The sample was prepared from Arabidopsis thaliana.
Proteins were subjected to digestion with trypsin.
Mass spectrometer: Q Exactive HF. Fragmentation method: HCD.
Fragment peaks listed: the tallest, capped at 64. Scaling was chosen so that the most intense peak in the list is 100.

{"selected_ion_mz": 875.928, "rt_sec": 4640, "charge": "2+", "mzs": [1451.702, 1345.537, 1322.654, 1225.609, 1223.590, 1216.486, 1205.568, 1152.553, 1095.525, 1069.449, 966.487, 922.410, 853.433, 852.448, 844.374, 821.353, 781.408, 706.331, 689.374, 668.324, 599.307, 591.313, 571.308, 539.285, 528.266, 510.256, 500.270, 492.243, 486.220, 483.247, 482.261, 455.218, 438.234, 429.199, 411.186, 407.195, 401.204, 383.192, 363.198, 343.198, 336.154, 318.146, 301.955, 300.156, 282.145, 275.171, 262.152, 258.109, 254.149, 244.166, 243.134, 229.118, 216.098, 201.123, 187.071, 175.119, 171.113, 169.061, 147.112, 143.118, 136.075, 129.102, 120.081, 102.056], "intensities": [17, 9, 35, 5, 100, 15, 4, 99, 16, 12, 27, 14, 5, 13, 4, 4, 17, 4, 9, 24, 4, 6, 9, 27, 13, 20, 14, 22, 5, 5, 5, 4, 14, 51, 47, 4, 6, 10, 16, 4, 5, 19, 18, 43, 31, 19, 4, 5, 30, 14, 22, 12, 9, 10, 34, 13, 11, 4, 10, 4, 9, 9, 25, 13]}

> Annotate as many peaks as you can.
102.056 -> a1, 129.102 -> y1-H2O, 136.075 -> Imm-Y, 143.118 -> int GI-CO, 147.112 -> y1, 169.061 -> b2-H2O, 171.113 -> int GI, 187.071 -> b2, 201.123 -> y2-NH3, 229.118 -> int EV, 243.134 -> int IE, 258.109 -> int AGE, 275.171 -> y3, 282.145 -> b3-H2O, 300.156 -> b3, 401.204 -> a4, 411.186 -> b4-H2O, 429.199 -> b4, 438.234 -> y4, 500.270 -> a5, 510.256 -> b5-H2O, 528.266 -> b5, 539.285 -> y5, 571.308 -> a6, 599.307 -> b6, 668.324 -> y6, 781.408 -> y7, 852.448 -> y8, 966.487 -> y9, 1095.525 -> y10, 1152.553 -> y11, 1205.568 -> y12-H2O, 1223.590 -> y12, 1322.654 -> y13, 1451.702 -> y14

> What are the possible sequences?
1. EGIEVAGENALETYGAK [very strong]

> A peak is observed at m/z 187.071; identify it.
The ion b2 accounts for m/z 187.071: the first 2 residues (EG), charge 1+.